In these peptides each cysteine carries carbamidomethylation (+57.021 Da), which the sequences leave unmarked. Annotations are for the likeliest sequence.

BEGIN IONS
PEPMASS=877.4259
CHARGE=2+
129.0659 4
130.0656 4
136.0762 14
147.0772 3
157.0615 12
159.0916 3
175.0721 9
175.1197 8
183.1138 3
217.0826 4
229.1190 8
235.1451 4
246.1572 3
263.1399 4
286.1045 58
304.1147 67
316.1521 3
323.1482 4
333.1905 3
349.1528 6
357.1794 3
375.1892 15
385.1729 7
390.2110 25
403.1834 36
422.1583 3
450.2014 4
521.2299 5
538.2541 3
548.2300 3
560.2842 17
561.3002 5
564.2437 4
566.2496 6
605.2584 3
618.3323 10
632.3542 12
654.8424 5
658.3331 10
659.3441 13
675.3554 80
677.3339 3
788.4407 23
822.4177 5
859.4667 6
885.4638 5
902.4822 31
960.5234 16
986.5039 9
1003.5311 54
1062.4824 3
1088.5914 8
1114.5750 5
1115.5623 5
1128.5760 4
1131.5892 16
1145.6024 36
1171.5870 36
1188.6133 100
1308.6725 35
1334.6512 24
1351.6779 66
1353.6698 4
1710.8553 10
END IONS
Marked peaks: Y immonium at 136.08; a2 at 147.08; b2-H2O at 157.06; b2 at 175.07; y1 at 175.12; internal-SE at 217.08; internal-EV at 229.12; internal-VY-CO at 235.15; internal-VY at 263.14; b3-H2O at 286.10; b3 at 304.11; internal-SEV at 316.15; y3 at 333.19; internal-YGQ at 349.15; a4 at 375.19; b4-H2O at 385.17; y4 at 390.21; b4 at 403.18; internal-YGQT at 450.20; a5 at 538.25; b5 at 566.25; b6-H2O at 605.26; y6 at 618.33; y7-NH3 at 658.33; y7 at 675.36; y8 at 788.44; y9-NH3 at 885.46; y9 at 902.48; y10-NH3 at 986.50; y10 at 1003.53; b10-NH3 at 1062.48; y11 at 1131.59; y12-NH3 at 1171.59; y12 at 1188.61; y13-NH3 at 1334.65; y13 at 1351.68
ID: SSEVYGQTNIGGK[Carbamyl]GGTR 90%
Modifications: carbamylation on K13 | Chemical formula: C71H116N24O28 | Theoretical neutral mass: 1752.8391 Da | Mass error: -1.0 ppm | Matched intensity: 77% | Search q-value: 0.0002 | Source protein: Glycerol kinase (glpK, A0ABD0BJI0) | Neutral mass: 1752.837 Da | Stretches of unproven order: G12-K13, G15-T16

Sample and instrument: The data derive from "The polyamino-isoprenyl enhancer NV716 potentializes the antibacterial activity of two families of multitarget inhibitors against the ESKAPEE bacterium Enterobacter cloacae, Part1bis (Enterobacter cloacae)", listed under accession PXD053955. Organism: Enterobacter cloacae. Protease: trypsin. Instrument = Q Exactive Plus. Processing: isotope clusters collapsed and converted to charge 1; other peaks left as measured.